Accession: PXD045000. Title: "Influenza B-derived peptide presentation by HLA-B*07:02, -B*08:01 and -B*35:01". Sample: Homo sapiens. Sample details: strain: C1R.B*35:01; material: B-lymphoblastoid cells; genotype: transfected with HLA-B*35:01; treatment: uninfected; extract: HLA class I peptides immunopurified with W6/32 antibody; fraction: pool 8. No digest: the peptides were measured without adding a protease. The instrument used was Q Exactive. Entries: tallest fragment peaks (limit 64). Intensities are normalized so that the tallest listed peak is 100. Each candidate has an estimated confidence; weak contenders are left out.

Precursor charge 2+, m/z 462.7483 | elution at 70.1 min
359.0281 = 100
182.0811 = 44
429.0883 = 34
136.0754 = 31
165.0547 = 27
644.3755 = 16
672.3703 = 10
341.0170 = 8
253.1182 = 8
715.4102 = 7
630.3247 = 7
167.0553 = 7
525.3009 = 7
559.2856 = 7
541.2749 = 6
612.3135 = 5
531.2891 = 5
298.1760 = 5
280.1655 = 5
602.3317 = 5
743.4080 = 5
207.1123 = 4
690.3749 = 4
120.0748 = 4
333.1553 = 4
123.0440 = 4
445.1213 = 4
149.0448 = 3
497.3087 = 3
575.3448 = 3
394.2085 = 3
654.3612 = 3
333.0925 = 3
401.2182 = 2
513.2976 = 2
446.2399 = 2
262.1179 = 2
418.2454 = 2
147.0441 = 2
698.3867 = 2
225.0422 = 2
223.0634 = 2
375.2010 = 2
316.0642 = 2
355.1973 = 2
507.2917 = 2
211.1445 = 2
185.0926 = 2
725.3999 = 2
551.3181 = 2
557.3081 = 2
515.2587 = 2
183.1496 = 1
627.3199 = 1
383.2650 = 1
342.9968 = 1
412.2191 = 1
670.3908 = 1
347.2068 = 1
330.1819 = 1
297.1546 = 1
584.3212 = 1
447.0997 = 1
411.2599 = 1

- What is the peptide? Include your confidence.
  LPSLGGFAY [0.99]

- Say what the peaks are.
  136.0754 is Imm-Y | 182.0811 is y1 | 183.1496 is a2 | 211.1445 is b2 | 253.1182 is y2 | 262.1179 is internal-GGF | 280.1655 is b3-H2O | 298.1760 is b3 | 333.1553 is internal-GGFA | 355.1973 is internal-PSLG | 375.2010 is internal-LGGF | 383.2650 is a4 | 411.2599 is b4 | 412.2191 is internal-PSLGG | 497.3087 is a6 | 507.2917 is b6-H2O | 525.3009 is b6 | 559.2856 is internal-PSLGGF | 644.3755 is a7 | 654.3612 is b7-H2O | 672.3703 is b7 | 715.4102 is a8 | 725.3999 is b8-H2O | 743.4080 is b8

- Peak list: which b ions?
  b2, b3, b4, b6, b7 and b8.

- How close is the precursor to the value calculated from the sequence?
  Calculated m/z 462.7449 implies an error of +7.3 ppm.